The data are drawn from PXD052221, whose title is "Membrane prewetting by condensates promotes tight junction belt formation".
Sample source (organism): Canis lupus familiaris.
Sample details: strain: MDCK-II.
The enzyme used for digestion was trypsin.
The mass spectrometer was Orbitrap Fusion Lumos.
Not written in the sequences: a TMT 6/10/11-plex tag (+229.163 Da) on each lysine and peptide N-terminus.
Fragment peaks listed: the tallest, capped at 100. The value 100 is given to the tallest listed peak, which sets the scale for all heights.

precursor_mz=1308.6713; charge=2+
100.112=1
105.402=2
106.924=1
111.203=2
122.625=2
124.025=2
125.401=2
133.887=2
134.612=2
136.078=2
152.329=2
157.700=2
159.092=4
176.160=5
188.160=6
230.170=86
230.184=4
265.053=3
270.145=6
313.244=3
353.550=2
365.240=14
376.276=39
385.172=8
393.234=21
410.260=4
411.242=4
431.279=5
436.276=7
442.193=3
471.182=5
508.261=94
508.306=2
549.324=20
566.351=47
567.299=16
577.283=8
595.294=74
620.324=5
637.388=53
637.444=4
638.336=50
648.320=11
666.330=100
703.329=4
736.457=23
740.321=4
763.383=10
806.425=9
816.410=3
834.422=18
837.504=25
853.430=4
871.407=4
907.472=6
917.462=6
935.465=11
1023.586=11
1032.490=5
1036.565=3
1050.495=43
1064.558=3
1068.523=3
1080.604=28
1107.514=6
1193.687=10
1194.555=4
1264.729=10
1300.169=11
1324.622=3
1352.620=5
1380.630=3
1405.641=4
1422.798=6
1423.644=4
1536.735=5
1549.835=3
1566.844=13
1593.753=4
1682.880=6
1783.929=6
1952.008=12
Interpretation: YDSAPATDGSGTALGWTVAW(+3.99)K
Certainty: good
Other candidates: none found
Calculated mass: 2615.3273 Da | Precursor error: +0.3 ppm | Matched intensity: 88% | Bond coverage: 19 of 20 | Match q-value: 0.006 | Precursor neutral mass: 2615.328 Da
Peaks accounted for: 666.33 = b4, 508.26 = b2, 230.17 = whole tag, 595.29 = b3, 637.39 = y3, 638.34 = a4, 566.35 = y2, 1050.50 = b8, 376.28 = y1, 1080.60 = y7, 837.50 = y5, 736.46 = y4, 393.23 = b1, 549.32 = y2-NH3, 834.42 = b6, 567.30 = a3, 365.24 = a1, 1566.84 = y13, 1023.59 = y6, 1300.17 = prec-NH3²⁺, 935.47 = b7, 648.32 = b4-H2O, 1264.73 = y9, 763.38 = b5, 1193.69 = y8, 806.43 = a6, 577.28 = b3-H2O, 385.17 = int. PATD, 907.47 = a7, 1107.51 = b9, 1422.80 = y11, 270.15 = int. PAT, 917.46 = b7-H2O, 1536.74 = b14, 1352.62 = b12, 1032.49 = b8-H2O, 1423.64 = b13, 159.09 = Imm-W, 1194.56 = b10, 1593.75 = b15, 1405.64 = b13-H2O, 1549.84 = y13-NH3, 442.19 = int. PATDG, 816.41 = b6-H2O, 1324.62 = a12, 136.08 = Imm-Y